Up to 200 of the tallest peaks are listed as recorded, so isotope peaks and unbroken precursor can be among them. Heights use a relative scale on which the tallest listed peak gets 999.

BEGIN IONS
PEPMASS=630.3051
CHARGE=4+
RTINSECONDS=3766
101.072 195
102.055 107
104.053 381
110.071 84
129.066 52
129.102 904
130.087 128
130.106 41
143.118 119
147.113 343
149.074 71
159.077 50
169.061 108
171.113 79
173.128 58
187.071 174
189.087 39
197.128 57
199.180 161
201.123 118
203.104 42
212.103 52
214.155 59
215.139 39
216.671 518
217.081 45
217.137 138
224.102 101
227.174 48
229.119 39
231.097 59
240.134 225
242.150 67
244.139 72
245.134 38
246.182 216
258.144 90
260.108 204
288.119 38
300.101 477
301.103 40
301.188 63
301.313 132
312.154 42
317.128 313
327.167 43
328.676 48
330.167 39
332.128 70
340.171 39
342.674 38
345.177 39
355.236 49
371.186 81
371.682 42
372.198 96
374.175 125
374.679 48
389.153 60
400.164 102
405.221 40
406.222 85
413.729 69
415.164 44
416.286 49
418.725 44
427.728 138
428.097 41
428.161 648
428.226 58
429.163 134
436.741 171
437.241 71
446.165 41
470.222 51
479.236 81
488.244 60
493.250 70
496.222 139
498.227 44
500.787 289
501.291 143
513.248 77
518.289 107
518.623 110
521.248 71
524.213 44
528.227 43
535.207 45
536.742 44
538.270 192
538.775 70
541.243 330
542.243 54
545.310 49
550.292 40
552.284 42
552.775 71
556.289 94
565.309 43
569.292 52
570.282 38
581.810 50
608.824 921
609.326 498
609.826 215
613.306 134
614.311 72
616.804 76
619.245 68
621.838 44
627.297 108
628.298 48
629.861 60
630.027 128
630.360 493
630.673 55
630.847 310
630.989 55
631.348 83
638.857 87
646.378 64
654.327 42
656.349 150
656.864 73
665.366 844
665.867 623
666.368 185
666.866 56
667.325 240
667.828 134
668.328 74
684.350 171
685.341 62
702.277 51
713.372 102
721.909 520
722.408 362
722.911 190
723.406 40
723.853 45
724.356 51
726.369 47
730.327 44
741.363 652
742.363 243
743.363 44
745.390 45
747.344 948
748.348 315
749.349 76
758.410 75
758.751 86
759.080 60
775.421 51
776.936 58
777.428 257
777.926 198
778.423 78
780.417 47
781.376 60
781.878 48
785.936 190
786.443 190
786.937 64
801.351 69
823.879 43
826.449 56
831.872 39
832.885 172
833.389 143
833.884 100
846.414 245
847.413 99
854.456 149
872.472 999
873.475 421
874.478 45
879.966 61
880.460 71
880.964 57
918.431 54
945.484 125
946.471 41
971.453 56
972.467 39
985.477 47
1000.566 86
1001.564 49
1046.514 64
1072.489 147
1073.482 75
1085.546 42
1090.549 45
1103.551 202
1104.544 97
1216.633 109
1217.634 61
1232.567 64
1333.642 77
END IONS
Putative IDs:
#1 SRQPSGAGLCDITEGTVVPEDRCK: 0.99
Formula: C102H172N32O38S2
Error: -1.5 ppm
Matched intensity: 33%
Backbone bonds with an ion: 19 of 23
Observed mass: 2517.191 Da
Peak labels: 101.072 imm(Q), 102.055 imm(E), 129.102 y1-18, 130.087 y1-17, 130.106 y1-18 isotope, 147.113 y1, 240.134 internal-GTV-18, 242.150 internal-AGL, 244.139 b2, 258.144 internal-GTV, 288.119 internal-TEG, 312.154 internal-DIT-18, 330.167 internal-DIT, 332.128 internal-LCD, 342.674 b7^2, 371.186 b8^2, 372.198 b3, 374.175 y6^2, 374.679 y6^2 isotope, 406.222 y3, 418.725 b9-18^2, 427.728 b9^2, 428.226 b9^2 isotope, 470.222 b10-18^2, 479.236 b10^2, 521.248 y4, 528.227 b11-17^2, 536.742 b11^2, 538.270 b5-18, 552.284 y10^2, 556.289 b5, 613.306 b6, 614.311 b6 isotope, 616.804 y11^2, 656.349 a7, 667.325 y12^2, 667.828 y12^2 isotope, 668.328 y12^2 2nd isotope, 684.350 b7, 713.372 a8, 730.327 y6-17, 741.363 b8, 742.363 b8 isotope, 743.363 b8 2nd isotope, 747.344 y6, 748.348 y6 isotope, 749.349 y6 2nd isotope, 781.376 y14^2, 781.878 y14^2 isotope, 823.879 y15-18^2, 826.449 a9, 832.885 y15^2, 833.389 y15^2 isotope, 833.884 y15^2 2nd isotope, 846.414 y7, 847.413 y7 isotope, 854.456 b9, 945.484 y8, 1046.514 y9, 1072.489 b11, 1085.546 y10-18, 1103.551 y10, 1333.642 y12

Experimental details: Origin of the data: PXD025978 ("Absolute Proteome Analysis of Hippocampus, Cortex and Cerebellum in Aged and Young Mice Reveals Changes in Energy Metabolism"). This sample is of Mus musculus origin. Recorded for this sample: strain: C57BL/10J; extract: SDS lysate, MED FASP LysC and trypsin digest. Proteolysis: trypsin. Acquired on Q Exactive HF with HCD.